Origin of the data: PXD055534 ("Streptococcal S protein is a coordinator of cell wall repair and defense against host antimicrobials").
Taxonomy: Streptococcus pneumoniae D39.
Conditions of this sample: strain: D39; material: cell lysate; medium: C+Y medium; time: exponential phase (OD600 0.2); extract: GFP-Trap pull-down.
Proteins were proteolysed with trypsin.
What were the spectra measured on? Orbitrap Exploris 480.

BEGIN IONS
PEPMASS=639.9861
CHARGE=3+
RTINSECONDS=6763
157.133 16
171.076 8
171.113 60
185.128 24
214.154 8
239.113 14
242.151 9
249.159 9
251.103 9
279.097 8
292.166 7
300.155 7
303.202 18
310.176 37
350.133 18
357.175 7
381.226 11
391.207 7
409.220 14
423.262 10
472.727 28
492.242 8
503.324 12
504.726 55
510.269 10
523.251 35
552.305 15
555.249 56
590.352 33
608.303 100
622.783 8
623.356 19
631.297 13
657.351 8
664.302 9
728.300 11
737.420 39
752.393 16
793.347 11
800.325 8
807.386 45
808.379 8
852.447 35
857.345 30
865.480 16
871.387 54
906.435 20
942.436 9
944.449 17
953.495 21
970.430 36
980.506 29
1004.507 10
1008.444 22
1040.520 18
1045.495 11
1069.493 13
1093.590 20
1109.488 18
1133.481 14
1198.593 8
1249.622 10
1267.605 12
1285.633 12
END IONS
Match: GLADYLSGTSTDFSTVGVK - 99%
Mods: none
Formula: C84H132N20O31
Mass error: -0.1 ppm
Matched intensity: 25%
Backbone bonds with an ion: 12 of 18
Protein: Oligopeptide-binding protein AmiA (amiA, P18791)
Precursor neutral mass: 1916.936 Da
Residues the ladder does not order: G1-L2, Y5-L6, G8-T9, T15-V16, G17-K19
Fragment assignments: 171.113 is b2+, 737.420 is y7+, 852.447 is y8+, 590.352 is y6+, 953.495 is y9+, 1040.520 is y10+, 303.202 is y3+, 350.133 is int ADY, 1285.633 is y13+, 1267.605 is y13-H2O+, 503.324 is y5+, 242.151 is b3+, 214.154 is a3+, 1198.593 is y12+, 300.155 is int LAD, 357.175 is b4+
Apparently also in the isolation window: LALDLEIATYR, 2+, precursor 639.36. Ions: 185.128 is b2+, 510.269 is y4+, 623.356 is y5+, 752.393 is y6+, 865.480 is y7+, 980.506 is y8+, 1093.590 is y9+